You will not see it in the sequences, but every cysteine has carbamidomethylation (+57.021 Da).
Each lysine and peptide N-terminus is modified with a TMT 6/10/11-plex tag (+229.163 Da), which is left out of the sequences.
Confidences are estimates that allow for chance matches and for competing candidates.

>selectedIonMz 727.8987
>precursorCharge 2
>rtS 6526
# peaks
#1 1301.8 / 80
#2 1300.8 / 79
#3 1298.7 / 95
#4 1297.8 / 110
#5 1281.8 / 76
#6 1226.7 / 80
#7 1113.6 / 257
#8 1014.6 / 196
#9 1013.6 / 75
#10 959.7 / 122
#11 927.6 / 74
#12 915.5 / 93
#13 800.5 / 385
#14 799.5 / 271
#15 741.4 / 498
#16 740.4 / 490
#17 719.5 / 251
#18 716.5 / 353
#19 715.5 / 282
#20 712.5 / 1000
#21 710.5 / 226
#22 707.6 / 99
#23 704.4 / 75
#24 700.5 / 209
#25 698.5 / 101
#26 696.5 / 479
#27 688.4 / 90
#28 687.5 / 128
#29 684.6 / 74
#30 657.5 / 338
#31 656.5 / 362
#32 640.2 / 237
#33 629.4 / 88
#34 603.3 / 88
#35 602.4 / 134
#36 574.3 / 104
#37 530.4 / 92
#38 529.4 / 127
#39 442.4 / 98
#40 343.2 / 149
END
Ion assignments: 343.2 (b1) | 442.4 (b2) | 656.5 (b4) | 700.5 (y6) | 799.5 (y7) | 1013.6 (y9)
Top candidate: LVVDVSGSMYR
Probability: 0.90
PTMs: only the fixed ones
Calculated monoisotopic mass: 1453.7802 Da
Residues the ladder does not order: V3-D4, S6-R11

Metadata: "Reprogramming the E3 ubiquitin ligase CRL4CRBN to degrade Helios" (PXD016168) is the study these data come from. The sample material stems from Homo sapiens. The sample: run type: fraction series; strain: Jurkat; material: cells; health: T-cell acute lymphoblastic leukemia cell line; time: 4 hours; tmt channels: vehicle (DMSO) x3, ALV1 1 µM, ALV2 1 µM; fraction: 18. The proteins underwent trypsin digestion. Instrument: Orbitrap Fusion Lumos (fragmentation by CID). Fragment masses are of low resolution, good to about 0.5 m/z.